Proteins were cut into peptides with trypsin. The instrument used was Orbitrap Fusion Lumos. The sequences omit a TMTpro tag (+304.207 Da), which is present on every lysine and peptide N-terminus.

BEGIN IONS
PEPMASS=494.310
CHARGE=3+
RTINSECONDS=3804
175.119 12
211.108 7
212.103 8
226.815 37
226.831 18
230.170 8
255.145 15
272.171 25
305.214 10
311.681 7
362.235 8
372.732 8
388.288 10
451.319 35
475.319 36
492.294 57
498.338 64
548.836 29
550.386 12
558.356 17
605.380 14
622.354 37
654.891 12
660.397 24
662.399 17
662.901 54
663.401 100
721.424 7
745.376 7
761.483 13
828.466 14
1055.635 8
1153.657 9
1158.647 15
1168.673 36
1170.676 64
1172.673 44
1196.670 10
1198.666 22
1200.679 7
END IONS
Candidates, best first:
  MKDLIPR [90%]
Chemical formula: C54[13C]14H119N13[15N]4O16S | Cleavages seen: 4 of 6
Peak assignments:
175.119	y1
255.145	y2-17
272.171	y2
305.214	tag ion
492.294	b3^2
498.338	y4
548.836	b4^2
605.380	b5^2